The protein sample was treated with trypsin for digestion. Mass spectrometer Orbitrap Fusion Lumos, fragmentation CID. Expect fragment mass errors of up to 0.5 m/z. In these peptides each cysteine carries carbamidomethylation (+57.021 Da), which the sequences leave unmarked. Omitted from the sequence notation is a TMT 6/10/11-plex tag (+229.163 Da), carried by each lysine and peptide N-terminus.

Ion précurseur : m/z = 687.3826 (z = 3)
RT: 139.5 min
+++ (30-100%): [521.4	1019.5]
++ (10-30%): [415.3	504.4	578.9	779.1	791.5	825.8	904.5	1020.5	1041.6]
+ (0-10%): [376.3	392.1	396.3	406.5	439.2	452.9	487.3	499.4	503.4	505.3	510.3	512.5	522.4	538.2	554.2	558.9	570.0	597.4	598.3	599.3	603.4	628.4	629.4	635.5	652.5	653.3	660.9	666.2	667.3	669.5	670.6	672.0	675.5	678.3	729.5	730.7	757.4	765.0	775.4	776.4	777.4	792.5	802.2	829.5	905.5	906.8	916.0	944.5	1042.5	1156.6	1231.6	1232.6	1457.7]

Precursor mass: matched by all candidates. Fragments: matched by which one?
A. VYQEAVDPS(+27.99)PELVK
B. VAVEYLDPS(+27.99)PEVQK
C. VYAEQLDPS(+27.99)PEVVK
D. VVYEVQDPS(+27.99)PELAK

B, i.e. VAVEYLDPS(+27.99)PEVQK. Counting the matched b and y ions gives 1 for A, 18 for B, 2 for C and 3 for D.

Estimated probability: 90%
Labelled peaks: 376.3 y(1), 415.3 y(5)^2, 499.4 b(3), 504.4 y(2), 505.3 y(2) iso1, 510.3 b(7)^2, 521.4 y(7)^2, 558.9 b(8)^2, 578.9 y(8)^2, 603.4 y(3), 628.4 b(4), 629.4 b(4) iso1, 635.5 y(9)^2, 729.5 b(11)^2, 779.1 b(12)^2, 791.5 b(5), 792.5 b(5) iso1, 829.5 y(5), 904.5 b(6), 905.5 b(6) iso1, 944.5 y(6), 1019.5 b(7), 1020.5 b(7) iso1, 1041.6 y(7), 1042.5 y(7) iso1, 1156.6 y(8), 1231.6 b(9), 1232.6 b(9) iso1, 1457.7 b(11)